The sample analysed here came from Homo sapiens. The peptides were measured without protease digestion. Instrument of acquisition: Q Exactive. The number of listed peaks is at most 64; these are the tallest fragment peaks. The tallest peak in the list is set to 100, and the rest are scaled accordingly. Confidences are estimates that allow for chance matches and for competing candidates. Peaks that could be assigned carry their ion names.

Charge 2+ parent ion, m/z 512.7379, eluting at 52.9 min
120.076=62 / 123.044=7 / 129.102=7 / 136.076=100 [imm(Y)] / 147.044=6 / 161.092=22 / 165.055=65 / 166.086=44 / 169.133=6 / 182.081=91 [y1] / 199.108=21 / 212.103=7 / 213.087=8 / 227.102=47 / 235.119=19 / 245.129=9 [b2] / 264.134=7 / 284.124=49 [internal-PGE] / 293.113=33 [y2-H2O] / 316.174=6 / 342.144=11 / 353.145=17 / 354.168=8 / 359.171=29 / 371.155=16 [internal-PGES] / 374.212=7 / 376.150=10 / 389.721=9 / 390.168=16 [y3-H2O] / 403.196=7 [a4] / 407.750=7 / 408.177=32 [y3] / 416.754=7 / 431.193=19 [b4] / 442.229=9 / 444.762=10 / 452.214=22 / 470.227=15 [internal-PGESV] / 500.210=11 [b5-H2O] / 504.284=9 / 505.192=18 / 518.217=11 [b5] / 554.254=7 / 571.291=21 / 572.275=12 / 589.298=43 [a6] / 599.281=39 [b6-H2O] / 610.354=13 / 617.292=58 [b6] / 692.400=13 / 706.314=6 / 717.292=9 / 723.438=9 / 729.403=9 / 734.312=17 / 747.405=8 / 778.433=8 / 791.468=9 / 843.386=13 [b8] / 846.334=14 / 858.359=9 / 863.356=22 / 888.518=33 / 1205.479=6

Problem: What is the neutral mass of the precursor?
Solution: 1023.461 Da, which is the difference m/z − 1.00728 multiplied by 2.

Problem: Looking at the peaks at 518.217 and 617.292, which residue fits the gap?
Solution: The gap is 99.075, which matches valine (V), residue mass 99.068.

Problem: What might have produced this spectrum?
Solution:
  FPGESVPEY | 0.98

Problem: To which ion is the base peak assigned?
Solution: For m/z 136.076, the assignment is imm(Y): the immonium ion of tyrosine.